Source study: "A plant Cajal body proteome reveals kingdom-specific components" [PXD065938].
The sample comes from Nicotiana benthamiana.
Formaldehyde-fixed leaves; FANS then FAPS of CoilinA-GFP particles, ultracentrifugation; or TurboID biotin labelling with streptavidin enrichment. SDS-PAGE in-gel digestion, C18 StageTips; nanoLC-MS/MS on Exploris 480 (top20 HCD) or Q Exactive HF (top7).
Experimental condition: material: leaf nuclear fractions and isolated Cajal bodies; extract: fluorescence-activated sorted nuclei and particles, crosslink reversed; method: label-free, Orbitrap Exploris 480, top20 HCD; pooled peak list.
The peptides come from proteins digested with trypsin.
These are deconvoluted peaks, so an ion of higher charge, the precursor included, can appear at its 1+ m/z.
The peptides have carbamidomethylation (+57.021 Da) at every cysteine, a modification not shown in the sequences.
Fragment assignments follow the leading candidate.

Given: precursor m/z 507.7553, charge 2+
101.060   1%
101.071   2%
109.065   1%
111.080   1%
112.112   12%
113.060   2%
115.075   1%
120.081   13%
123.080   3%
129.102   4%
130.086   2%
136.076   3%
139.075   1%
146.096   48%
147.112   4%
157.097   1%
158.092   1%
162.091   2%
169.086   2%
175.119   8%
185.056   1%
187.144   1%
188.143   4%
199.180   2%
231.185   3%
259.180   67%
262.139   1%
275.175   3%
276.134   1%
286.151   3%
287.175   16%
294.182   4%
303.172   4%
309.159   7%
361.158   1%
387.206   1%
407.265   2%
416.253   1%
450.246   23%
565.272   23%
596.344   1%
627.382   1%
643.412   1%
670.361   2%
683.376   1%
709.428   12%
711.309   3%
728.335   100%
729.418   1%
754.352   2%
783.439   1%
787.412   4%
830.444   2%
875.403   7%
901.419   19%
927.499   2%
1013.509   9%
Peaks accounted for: 175.119 = y1 +R; 728.335 = y5; 875.403 = y6 +F; 287.175 = b2 +(+26.02)-IF; 158.092 = y1-NH3; 286.151 = y2-NH3; 711.309 = y5-NH3; 112.112 = a1; 259.180 = a2; 276.134 = int. FQ; 101.071 = Q immonium; 120.081 = F immonium; 136.076 = Y immonium
Putative peptide: (+26.02)-IFYDFQR
Match confidence: moderate
Precursor neutral mass: 1013.496 Da